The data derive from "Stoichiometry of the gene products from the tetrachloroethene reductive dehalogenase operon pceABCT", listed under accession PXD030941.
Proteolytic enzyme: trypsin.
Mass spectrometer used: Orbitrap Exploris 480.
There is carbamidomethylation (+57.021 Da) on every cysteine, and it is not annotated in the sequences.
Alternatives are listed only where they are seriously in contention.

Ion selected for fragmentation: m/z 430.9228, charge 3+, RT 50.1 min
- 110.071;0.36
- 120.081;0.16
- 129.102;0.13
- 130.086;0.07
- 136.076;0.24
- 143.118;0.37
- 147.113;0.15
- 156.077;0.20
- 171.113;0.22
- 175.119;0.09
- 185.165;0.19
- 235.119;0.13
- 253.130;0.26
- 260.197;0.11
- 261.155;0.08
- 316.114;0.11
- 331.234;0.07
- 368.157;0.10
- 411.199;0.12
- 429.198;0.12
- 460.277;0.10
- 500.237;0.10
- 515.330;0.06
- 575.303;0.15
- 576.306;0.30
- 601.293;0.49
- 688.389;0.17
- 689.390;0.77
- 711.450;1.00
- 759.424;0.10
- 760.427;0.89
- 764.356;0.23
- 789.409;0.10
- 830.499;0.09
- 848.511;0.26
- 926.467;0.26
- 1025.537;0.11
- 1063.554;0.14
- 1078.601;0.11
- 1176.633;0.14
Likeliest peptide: VITEHPVLLNR (prob. 99%)
Modified residues: none
Chemical formula: C58H99N17O16
Monoisotopic mass: 1289.7456 Da
Share of listed intensity explained: 25%
Bond coverage: 5 of 10
Peptide ends: one end was not made by the enzyme
Order not shown by the fragments: V1-I2, T3-E4, P6-V7, L8-N10
Peaks accounted for: 110.071 (immonium H) | 175.119 (y1) | 185.165 (a2) | 368.157 (internal-TEH) | 515.330 (y4) | 711.450 (y6) | 848.511 (y7) | 1078.601 (y9)